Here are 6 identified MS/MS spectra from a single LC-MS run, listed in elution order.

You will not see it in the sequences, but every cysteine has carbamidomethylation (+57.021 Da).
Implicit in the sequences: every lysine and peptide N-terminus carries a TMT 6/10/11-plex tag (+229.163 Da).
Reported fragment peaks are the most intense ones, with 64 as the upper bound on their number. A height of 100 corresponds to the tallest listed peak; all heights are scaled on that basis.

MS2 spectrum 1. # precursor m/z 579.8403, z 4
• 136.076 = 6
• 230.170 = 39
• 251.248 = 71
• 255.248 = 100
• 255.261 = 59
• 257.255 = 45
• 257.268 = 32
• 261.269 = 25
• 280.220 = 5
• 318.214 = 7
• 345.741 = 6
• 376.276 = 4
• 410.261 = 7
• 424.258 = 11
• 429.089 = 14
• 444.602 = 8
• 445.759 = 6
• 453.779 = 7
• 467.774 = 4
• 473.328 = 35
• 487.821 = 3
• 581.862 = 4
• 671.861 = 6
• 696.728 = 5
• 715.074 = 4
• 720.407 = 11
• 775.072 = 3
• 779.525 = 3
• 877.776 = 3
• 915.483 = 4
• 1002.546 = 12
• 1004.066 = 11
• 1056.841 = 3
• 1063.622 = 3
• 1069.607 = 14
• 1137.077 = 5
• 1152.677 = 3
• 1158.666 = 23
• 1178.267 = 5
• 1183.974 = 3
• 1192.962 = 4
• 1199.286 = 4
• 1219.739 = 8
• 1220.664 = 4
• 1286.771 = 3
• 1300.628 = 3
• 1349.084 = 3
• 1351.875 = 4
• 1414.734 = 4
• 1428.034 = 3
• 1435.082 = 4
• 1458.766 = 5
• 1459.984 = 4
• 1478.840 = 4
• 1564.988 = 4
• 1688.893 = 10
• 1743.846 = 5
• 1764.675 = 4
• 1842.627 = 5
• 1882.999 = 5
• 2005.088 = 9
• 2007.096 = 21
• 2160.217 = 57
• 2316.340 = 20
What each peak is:
376.276	y1
473.328	y2
487.821	y5^2+
581.862	y7^2+
1219.739	y8
424.258	b3^2+
467.774	b4^2+
671.861	b8^2+
1158.666	parent^2+
2316.340	parent
136.076	imm. Y
230.170	intact tag
Matches:
- KMESYGTSSGKPK - probable
Precursor error: -0.4 ppm; Share of listed intensity explained: 20%

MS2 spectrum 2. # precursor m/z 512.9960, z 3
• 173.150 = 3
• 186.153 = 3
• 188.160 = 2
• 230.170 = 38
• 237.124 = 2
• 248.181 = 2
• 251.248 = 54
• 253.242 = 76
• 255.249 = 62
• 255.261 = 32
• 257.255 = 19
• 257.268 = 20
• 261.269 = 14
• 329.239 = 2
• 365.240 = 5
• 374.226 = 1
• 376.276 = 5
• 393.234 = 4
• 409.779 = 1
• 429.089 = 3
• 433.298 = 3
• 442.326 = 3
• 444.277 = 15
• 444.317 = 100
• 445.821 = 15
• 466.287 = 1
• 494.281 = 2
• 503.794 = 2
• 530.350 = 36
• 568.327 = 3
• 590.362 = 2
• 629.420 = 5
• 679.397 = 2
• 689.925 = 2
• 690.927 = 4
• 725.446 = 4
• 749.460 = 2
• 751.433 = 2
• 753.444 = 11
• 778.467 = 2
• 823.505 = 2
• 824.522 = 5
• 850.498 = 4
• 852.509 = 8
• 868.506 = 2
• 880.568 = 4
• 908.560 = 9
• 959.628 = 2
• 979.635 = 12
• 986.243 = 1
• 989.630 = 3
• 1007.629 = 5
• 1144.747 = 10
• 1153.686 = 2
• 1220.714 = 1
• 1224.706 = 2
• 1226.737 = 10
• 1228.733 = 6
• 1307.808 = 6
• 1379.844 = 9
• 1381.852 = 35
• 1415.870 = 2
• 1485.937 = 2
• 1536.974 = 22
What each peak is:
376.276	y1
433.298	y2
530.350	y3
629.420	y4
1144.747	y7
393.234	b1
494.281	b2
908.560	b4
1007.629	b5
365.240	a1
466.287	a2
880.568	a4
979.635	a5
1536.974	parent
230.170	intact tag
Matches:
- YTGKVPGK - probable
Precursor error: +1.2 ppm; Share of listed intensity explained: 22%

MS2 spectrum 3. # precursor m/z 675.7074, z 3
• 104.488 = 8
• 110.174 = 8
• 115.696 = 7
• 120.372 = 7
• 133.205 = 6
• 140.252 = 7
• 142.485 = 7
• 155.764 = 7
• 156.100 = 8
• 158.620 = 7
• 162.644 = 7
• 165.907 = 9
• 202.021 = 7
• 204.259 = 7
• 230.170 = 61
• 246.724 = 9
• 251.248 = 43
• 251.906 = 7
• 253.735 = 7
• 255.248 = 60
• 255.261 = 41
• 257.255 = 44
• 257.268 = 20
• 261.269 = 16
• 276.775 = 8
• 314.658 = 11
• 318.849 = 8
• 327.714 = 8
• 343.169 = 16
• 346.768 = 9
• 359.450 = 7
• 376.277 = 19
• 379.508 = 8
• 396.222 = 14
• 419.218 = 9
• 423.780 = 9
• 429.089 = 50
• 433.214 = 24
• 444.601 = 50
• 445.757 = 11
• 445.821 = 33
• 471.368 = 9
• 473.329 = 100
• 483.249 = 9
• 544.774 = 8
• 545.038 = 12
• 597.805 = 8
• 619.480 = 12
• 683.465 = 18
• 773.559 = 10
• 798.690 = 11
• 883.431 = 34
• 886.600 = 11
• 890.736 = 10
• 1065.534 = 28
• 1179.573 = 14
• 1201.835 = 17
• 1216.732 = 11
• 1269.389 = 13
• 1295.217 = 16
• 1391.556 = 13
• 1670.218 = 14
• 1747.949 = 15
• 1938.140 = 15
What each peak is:
376.277	y1
473.329	y2
683.465	y4
314.658	b4^2+
343.169	b5^2+
883.431	b7
433.214	b7-18^2+
1065.534	b9-18
230.170	intact tag
Matches:
- M(+15.99)HGGGPTVTAGMPLPK - probable
Precursor error: +2.5 ppm; Share of listed intensity explained: 28%

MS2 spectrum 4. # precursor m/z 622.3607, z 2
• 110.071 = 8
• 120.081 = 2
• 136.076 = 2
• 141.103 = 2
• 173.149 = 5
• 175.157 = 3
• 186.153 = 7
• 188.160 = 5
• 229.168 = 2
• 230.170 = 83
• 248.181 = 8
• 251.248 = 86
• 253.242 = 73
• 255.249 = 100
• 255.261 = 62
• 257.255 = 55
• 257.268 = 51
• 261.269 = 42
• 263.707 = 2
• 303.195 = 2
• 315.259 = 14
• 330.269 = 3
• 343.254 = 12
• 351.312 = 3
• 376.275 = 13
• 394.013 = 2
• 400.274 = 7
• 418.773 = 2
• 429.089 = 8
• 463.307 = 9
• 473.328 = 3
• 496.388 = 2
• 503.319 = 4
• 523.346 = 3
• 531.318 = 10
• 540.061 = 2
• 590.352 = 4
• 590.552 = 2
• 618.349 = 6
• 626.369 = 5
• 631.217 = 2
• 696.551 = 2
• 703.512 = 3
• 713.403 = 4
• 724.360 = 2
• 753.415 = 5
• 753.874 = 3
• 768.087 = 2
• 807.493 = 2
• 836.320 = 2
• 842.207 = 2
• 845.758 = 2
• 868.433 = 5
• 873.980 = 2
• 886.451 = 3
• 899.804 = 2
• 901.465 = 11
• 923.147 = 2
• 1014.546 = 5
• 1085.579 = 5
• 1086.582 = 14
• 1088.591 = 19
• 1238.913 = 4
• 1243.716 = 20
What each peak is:
376.275	y1
463.307	y2
626.369	y3
713.403	y4
901.465	y6
343.254	b1
400.274	b2
531.318	b3
618.349	b4
868.433	b6
315.259	a1
503.319	a3
590.352	a4
1243.716	parent
136.076	imm. Y
230.170	intact tag
Matches:
- LGMSYSK - probable
Precursor error: +1.7 ppm; Share of listed intensity explained: 25%

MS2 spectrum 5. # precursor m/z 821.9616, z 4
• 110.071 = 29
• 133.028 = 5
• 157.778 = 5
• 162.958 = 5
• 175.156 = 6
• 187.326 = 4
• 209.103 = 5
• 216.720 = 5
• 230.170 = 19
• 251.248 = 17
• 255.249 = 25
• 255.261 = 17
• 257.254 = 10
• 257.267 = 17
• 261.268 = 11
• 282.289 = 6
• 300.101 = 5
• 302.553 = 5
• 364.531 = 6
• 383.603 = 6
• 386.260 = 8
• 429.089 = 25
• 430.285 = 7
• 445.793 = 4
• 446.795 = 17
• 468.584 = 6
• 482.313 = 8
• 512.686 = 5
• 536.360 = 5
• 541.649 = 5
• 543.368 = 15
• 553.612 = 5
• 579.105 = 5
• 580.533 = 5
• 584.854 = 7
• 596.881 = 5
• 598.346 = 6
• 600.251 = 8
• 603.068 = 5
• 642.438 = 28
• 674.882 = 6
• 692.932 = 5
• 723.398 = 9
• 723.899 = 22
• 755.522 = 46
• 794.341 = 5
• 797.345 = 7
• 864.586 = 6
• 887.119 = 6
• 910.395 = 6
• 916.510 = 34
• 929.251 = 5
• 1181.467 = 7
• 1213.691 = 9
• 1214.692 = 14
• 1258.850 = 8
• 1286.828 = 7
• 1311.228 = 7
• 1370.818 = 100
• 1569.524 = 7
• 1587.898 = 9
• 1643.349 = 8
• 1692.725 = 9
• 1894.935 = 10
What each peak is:
916.510	y5
1370.818	y7
430.285	b2
543.368	b3
642.438	b4
755.522	b5
446.795	b6^2+
482.313	b7^2+
723.398	b11^2+
110.071	imm. H
230.170	intact tag
Matches:
- SIIVLHACAHNPTGVDPKPEQWK - probable
Precursor error: +2.0 ppm; Share of listed intensity explained: 42%

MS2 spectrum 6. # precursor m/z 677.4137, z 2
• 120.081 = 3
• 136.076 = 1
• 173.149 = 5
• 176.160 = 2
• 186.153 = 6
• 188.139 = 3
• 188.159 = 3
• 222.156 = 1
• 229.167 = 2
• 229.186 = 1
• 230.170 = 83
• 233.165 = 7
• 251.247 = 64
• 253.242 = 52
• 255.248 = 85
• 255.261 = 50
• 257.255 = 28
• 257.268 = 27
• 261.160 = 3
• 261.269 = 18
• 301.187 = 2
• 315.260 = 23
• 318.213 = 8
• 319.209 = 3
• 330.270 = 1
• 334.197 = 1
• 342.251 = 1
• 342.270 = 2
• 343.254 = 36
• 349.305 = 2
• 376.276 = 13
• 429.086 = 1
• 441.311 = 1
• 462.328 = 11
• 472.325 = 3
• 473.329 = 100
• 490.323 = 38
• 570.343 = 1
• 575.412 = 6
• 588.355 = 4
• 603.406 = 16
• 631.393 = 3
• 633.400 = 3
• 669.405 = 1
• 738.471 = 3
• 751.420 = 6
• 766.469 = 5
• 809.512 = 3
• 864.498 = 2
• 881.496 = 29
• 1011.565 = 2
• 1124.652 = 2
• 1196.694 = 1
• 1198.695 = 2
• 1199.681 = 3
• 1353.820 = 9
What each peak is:
376.276	y1
473.329	y2
588.355	y3
751.420	y4
864.498	y5
1011.565	y6
343.254	b1
490.323	b2
603.406	b3
766.469	b4
881.496	b5
570.343	y3-18
315.260	a1
462.328	a2
575.412	a3
738.471	a4
1353.820	parent
120.081	imm. F
136.076	imm. Y
230.170	intact tag
Matches:
- LFIYDPK - confident
Precursor error: +1.4 ppm; Share of listed intensity explained: 49%

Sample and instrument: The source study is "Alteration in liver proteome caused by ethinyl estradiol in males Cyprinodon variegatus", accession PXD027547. The sample is from Cyprinodon variegatus. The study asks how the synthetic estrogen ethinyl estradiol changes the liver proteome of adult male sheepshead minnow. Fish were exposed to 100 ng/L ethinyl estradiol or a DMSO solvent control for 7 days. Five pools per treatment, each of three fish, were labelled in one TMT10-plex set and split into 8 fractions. Sample details: run type: fraction series; material: liver; sex: male; TMT mix: 5 ethinyl estradiol 100 ng/L pools and 5 solvent control (DMSO) pools; time: 7 days exposure. The proteins were cleaved with trypsin. The measurements were made on LTQ Orbitrap Elite.